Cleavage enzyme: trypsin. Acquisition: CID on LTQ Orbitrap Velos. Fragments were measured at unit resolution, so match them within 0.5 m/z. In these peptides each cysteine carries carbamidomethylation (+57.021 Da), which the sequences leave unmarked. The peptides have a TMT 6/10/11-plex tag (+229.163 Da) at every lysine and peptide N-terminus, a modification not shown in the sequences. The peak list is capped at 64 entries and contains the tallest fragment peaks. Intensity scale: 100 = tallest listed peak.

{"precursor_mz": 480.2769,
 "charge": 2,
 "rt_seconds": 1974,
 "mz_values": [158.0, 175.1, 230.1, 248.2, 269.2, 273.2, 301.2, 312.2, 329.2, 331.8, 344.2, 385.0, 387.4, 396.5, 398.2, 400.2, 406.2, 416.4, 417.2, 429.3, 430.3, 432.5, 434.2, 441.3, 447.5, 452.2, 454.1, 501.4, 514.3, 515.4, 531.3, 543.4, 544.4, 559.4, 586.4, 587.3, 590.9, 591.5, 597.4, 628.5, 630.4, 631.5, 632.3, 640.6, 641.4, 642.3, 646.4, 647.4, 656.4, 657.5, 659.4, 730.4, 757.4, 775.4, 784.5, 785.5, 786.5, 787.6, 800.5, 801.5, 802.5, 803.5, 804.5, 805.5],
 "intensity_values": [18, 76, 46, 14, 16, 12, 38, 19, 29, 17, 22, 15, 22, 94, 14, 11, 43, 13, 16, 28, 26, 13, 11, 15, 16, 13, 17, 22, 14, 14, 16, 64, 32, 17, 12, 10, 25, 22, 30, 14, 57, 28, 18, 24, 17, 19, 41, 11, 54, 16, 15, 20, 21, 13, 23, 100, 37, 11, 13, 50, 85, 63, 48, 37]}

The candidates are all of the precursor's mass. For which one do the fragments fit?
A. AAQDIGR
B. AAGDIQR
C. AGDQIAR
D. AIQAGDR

Option B: AAGDIQR. Looking at matched b and y ions, we get 5 for A, 9 for B, 4 for C and 5 for D.

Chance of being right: 90%
Matched peaks: 175.1 [y1], 273.2 [a1], 301.2 [b1], 344.2 [a2], 416.4 [y3], 429.3 [b3], 514.3 [y4-NH3], 531.3 [y4], 642.3 [y6-NH3], 659.4 [y6], 785.5 [b6], 786.5 [b6 isotope]